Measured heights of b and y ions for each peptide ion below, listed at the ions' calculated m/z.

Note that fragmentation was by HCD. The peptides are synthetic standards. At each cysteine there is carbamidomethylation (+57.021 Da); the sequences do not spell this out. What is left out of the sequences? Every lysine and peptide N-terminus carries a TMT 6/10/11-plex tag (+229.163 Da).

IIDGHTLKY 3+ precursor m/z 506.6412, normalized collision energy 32
182.08 (1) = y1
343.25 (10) = b1
383.23 (40) = b5²⁺
433.75 (36) = b6²⁺
445.77 (3) = y5²⁺
456.34 (5) = b2
474.28 (8) = y6²⁺
490.29 (4) = b7²⁺
531.79 (1) = y7²⁺
539.34 (69) = y2
571.37 (68) = b3
588.33 (2) = y8²⁺
628.39 (100) = b4
652.42 (70) = y3
753.47 (78) = y4
765.45 (8) = b5
866.49 (2) = b6
1062.58 (1) = y7

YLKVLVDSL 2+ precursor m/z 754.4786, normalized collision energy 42
132.10 (5) = y1
219.13 (8) = y2
334.16 (1) = y3
393.23 (53) = b1
481.83 (100) = b4²⁺
506.32 (32) = b2
538.37 (84) = b5²⁺
587.90 (20) = b6²⁺
645.42 (72) = b7²⁺
688.93 (5) = b8²⁺
863.58 (10) = b3
962.64 (5) = b4
1002.64 (4) = y7
1075.73 (3) = b5
1115.72 (4) = y8
1289.82 (1) = b7

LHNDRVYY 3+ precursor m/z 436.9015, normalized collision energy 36
182.08 (27) = y1
240.66 (19) = b2²⁺
297.68 (6) = b3²⁺
343.25 (94) = b1
345.14 (7) = y2
355.20 (13) = b4²⁺
433.25 (100) = b5²⁺
480.31 (27) = b2
482.78 (12) = b6²⁺
483.73 (2) = y7²⁺
564.31 (5) = b7²⁺
594.36 (5) = b3
600.31 (17) = y4
709.38 (17) = b4
715.34 (19) = y5
829.38 (33) = y6
966.44 (2) = y7

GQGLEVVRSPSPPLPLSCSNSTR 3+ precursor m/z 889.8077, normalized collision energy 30
175.12 (32) = y1
276.17 (7) = y2
287.19 (17) = b1
415.25 (14) = b2
472.27 (9) = b3
511.24 (14) = y9²⁺
534.82 (71) = b8²⁺
578.34 (43) = b9²⁺
585.36 (19) = b4
664.84 (83) = y12²⁺
670.38 (70) = b11²⁺
714.40 (65) = b5
718.91 (10) = b12²⁺
724.30 (12) = y6
767.43 (23) = b13²⁺
811.34 (14) = y7
813.47 (36) = b6
823.97 (100) = b14²⁺
912.54 (33) = b7
924.42 (10) = y8
929.04 (29) = b16²⁺
977.51 (36) = y18²⁺
1021.47 (91) = y9
1042.03 (13) = y19²⁺
1052.57 (13) = b18²⁺
1096.09 (10) = b19²⁺
1127.09 (23) = y21²⁺
1134.56 (13) = y10
1153.11 (10) = b20²⁺
1191.12 (13) = y22²⁺
1231.61 (38) = y11
1247.15 (28) = b22²⁺
1328.66 (70) = y12
1339.75 (16) = b11
1415.69 (14) = y13
1512.75 (45) = y14
1599.78 (35) = y15
1646.94 (9) = b14

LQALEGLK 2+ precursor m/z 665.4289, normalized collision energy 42
343.25 (97) = b1
376.28 (87) = y1
471.31 (100) = b2
489.36 (20) = y2
542.35 (82) = b3
546.38 (86) = y3
655.43 (42) = b4
675.42 (43) = y4
784.48 (38) = b5
788.51 (27) = y5
841.50 (33) = b6
859.55 (27) = y6
954.58 (11) = b7
987.60 (17) = y7

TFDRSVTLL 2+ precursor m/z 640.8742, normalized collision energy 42
132.10 (17) = y1
245.19 (28) = y2
331.22 (42) = b1
346.23 (2) = y3
375.21 (68) = b4²⁺
402.23 (2) = y7²⁺
418.73 (32) = b5²⁺
468.26 (16) = b6²⁺
478.29 (33) = b2
518.78 (40) = b7²⁺
593.31 (100) = b3
688.44 (66) = y6
749.41 (4) = b4
803.46 (7) = y7
836.45 (5) = b5
935.51 (3) = b6
950.53 (16) = y8
1036.56 (7) = b7

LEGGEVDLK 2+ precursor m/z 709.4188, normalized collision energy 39
343.25 (60) = b1
376.28 (70) = y1
472.30 (46) = b2
489.36 (100) = y2
529.32 (12) = b3
586.34 (14) = b4
604.39 (26) = y3
703.46 (16) = y4
715.38 (47) = b5
814.45 (15) = b6
832.50 (4) = y5
889.52 (5) = y6
929.48 (73) = b7
946.54 (24) = y7
1042.56 (9) = b8
1075.58 (14) = y8

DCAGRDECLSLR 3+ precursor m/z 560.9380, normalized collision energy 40
175.12 (100) = y1
288.20 (11) = y2
345.20 (30) = b1
375.24 (29) = y3
395.20 (9) = b5²⁺
452.71 (23) = b6²⁺
488.32 (26) = y4
505.23 (37) = b2
517.23 (31) = b7²⁺
524.76 (2) = y8²⁺
553.27 (3) = y9²⁺
576.26 (24) = b3
597.25 (49) = b8²⁺
633.29 (24) = b4
648.35 (38) = y5
653.79 (17) = b9²⁺
668.81 (51) = y11²⁺
697.31 (31) = b10²⁺
753.85 (12) = b11²⁺
777.39 (31) = y6
789.39 (1) = b5
892.42 (31) = y7
1033.46 (1) = b7
1193.49 (3) = b8

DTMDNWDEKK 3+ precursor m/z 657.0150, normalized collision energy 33
345.20 (20) = b1
367.27 (20) = y2²⁺
376.28 (14) = y1
431.79 (100) = y3²⁺
446.24 (6) = b2
489.31 (9) = y4²⁺
577.29 (4) = b3
582.34 (8) = y5²⁺
639.37 (71) = y6²⁺
692.31 (40) = b4
696.88 (7) = y7²⁺
733.53 (2) = y2
762.40 (5) = y8²⁺
797.38 (7) = b9²⁺
812.92 (16) = y9²⁺
862.58 (3) = y3
977.60 (3) = y4
992.43 (2) = b6
1107.46 (18) = b7
1236.50 (3) = b8

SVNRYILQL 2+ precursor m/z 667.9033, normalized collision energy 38
132.10 (10) = y1
260.16 (33) = y2
317.20 (34) = b1
343.71 (61) = b4²⁺
373.24 (9) = y3
416.27 (30) = b2
425.24 (35) = b5²⁺
481.78 (62) = b6²⁺
530.31 (23) = b3
538.33 (70) = b7²⁺
602.36 (100) = b8²⁺
686.41 (7) = b4
805.49 (10) = y6
849.48 (6) = b5
919.54 (14) = y7
962.56 (14) = b6
1018.60 (17) = y8
1075.65 (15) = b7

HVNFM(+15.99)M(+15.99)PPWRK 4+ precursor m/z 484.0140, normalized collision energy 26
184.12 (9) = b1²⁺
233.65 (10) = b2²⁺
290.67 (98) = b3²⁺
304.86 (4) = y5³⁺
353.87 (2) = y6³⁺
364.21 (27) = b4²⁺
367.23 (100) = b1
376.28 (4) = y1
402.88 (3) = y7³⁺
408.26 (6) = y4²⁺
437.73 (20) = b5²⁺
451.91 (27) = y8³⁺
456.78 (59) = y5²⁺
466.30 (32) = b2
489.92 (9) = y9³⁺
511.24 (9) = b6²⁺
522.94 (8) = y10³⁺
530.30 (52) = y6²⁺
580.34 (31) = b3
603.82 (48) = y7²⁺
677.35 (71) = y8²⁺
727.41 (6) = b4
734.38 (33) = y9²⁺
783.91 (1) = y10²⁺
874.44 (1) = b5

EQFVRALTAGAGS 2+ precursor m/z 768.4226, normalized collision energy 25
163.07 (4) = y2
234.11 (2) = y3
291.13 (7) = y4
359.21 (28) = b1
362.17 (11) = y5
463.21 (11) = y6
480.78 (4) = b6²⁺
487.27 (13) = b2
537.32 (10) = b7²⁺
576.30 (3) = y7
587.84 (15) = b8²⁺
623.36 (36) = b9²⁺
634.34 (9) = b3
647.34 (3) = y8
651.87 (35) = b10²⁺
687.39 (100) = b11²⁺
715.90 (84) = b12²⁺
733.41 (11) = b4
803.44 (8) = y9
902.51 (10) = y10
1049.57 (5) = y11
1073.63 (5) = b7
1174.68 (6) = b8
1177.63 (11) = y12

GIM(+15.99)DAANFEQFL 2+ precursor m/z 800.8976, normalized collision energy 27
132.10 (13) = y1
279.17 (69) = y2
400.28 (5) = b2
407.23 (16) = y3
536.27 (4) = y4
547.31 (5) = b3
662.34 (17) = b4
733.38 (45) = b5
804.41 (87) = b6
918.46 (100) = b7
1065.52 (45) = b8
1194.57 (64) = b9
1322.62 (45) = b10

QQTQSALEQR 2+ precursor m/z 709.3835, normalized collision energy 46
175.12 (94) = y1
303.18 (100) = y2
358.23 (83) = b1
432.22 (11) = y3
486.29 (49) = b2
545.30 (7) = y4
587.34 (33) = b3
616.34 (11) = y5
703.37 (12) = y6
715.39 (35) = b4
802.43 (51) = b5
831.43 (5) = y7
873.46 (29) = b6
932.48 (9) = y8
986.55 (6) = b7
1060.54 (9) = y9
1115.59 (3) = b8